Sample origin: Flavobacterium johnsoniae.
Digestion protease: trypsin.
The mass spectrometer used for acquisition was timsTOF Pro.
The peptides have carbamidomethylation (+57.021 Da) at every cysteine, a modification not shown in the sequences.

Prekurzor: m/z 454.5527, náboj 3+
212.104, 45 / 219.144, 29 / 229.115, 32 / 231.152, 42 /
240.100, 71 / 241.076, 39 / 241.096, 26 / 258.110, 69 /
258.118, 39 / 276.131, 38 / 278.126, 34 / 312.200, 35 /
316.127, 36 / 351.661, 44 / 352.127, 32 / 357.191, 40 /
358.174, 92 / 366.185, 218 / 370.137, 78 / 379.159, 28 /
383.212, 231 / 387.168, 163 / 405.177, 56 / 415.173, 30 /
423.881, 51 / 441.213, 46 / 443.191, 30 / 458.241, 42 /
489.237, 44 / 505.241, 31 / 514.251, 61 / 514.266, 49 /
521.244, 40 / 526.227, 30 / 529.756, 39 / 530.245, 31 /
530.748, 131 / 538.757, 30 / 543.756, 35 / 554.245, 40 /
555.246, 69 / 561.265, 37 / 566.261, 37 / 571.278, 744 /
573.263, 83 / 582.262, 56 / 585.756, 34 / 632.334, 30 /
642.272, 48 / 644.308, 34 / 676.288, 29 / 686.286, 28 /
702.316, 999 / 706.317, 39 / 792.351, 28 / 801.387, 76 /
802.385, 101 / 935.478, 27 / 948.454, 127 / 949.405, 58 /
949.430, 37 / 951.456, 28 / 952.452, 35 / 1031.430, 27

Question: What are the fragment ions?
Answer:
383.212,y3
514.251,y4
571.278,y5
702.316,y6
351.661,y6++
801.387,y7
948.454,y8
538.757,y9++
561.265,b5
366.185,y3-NH3
554.245,y5-NH3
530.245,y9-NH3++
644.308,y11-NH3++
585.756,b11-NH3++
276.131,internal QF
387.168,internal EQF-H2O
405.177,internal EQF

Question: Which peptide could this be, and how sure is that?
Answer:
1. GVEQFVMGMAHR (confidence 99%)

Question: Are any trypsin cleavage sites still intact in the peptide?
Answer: The peptide contains none.

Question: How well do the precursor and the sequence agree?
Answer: With a calculated m/z of 454.5533, the error comes to -1.3 ppm.

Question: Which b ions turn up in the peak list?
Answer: b5.